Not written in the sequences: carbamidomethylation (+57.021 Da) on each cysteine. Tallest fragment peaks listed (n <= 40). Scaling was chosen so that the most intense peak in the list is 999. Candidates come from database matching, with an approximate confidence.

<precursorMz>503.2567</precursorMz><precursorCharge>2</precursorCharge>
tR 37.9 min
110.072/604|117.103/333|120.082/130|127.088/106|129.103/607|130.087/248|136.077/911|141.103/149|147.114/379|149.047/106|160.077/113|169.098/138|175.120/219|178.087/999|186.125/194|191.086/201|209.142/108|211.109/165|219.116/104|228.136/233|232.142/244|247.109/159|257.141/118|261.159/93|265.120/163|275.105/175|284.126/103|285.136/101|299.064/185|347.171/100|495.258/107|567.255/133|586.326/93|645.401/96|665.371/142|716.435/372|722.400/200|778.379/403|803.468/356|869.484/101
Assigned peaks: imm. F 120.082, y1-H2O 129.103, y1-NH3 130.087, y1 147.114, b2-NH3 211.109, b2 228.136, y2 261.159, y4 495.258, y7 778.379
Shortlist: {"VQPADSFNK": "very strong"}
Modified residues: none
Formula: C44H68N12O15
Calculated mass: 1004.4927 Da
Bonds covered: 4 of 8
Neutral mass: 1004.499 Da

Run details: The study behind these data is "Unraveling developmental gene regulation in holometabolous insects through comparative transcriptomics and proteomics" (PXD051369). In terms of species, the sample is from Bombyx mori. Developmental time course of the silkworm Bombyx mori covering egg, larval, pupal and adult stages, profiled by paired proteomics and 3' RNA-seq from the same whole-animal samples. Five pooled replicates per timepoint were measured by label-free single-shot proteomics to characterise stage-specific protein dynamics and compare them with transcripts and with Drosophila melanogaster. Sample details: material: whole animal; time: egg, freshly laid (white); stage: egg. Proteins were proteolysed with trypsin. Measured on Orbitrap Exploris 480 (HCD).